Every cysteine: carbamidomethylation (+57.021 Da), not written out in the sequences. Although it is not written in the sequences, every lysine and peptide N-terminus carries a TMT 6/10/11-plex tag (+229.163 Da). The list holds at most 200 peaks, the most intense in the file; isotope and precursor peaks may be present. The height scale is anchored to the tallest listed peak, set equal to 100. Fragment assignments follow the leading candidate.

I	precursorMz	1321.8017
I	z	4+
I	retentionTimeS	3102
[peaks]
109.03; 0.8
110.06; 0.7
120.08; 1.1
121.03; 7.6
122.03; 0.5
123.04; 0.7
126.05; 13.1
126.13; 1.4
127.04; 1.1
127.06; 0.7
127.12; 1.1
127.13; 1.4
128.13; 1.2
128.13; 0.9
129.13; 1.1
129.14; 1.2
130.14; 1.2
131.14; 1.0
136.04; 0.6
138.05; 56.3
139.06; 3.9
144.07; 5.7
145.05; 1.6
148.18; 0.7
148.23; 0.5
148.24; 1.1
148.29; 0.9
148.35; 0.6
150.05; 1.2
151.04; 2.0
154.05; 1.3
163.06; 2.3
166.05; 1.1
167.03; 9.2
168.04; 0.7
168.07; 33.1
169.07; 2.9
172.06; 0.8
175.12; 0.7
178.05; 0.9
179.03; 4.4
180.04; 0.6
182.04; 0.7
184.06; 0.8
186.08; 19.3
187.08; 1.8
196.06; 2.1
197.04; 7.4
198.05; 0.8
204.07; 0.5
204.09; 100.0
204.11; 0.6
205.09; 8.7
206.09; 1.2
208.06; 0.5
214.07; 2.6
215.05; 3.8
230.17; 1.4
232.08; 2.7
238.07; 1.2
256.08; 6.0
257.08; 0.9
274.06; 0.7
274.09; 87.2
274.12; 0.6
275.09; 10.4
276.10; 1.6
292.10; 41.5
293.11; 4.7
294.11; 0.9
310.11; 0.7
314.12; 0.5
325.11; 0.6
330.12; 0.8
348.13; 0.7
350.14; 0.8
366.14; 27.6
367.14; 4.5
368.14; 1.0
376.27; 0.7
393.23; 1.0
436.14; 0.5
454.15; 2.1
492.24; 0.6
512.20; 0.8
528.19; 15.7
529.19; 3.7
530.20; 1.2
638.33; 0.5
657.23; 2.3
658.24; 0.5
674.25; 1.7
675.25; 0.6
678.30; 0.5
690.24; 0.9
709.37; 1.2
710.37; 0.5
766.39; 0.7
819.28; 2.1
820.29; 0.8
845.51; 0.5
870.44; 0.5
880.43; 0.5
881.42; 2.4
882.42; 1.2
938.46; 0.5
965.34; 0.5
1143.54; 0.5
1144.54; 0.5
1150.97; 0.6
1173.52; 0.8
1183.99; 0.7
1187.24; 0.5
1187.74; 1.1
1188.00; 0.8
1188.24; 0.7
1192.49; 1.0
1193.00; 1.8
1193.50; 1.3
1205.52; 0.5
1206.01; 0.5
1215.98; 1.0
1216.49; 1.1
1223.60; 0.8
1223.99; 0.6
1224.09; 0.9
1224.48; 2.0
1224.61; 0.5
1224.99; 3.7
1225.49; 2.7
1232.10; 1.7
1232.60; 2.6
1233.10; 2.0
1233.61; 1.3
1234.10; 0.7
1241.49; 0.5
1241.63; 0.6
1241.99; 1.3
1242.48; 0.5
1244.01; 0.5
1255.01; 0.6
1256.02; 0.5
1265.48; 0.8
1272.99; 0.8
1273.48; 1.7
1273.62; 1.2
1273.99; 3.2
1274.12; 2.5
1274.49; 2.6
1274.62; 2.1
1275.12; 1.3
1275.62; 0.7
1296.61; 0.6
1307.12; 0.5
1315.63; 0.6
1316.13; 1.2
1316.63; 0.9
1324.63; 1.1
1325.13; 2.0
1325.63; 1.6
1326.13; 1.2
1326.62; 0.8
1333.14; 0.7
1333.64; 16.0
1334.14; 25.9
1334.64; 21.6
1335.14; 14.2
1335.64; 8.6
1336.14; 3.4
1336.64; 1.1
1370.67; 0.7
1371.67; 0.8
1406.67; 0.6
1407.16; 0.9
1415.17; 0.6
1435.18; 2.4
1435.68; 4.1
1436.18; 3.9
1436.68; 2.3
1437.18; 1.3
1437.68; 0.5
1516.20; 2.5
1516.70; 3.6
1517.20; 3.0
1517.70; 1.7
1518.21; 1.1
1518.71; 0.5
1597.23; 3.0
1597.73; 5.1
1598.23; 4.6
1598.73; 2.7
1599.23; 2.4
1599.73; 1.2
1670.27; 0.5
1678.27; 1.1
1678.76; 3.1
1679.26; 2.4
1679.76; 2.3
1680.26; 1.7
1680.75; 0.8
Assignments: no assignments
Match: no reliable match
Observed mass: 5283.178 Da

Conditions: Sample: Danio rerio. The peptides result from digestion with trypsin. Fragment spectra were generated by HCD and measured on Q Exactive Plus.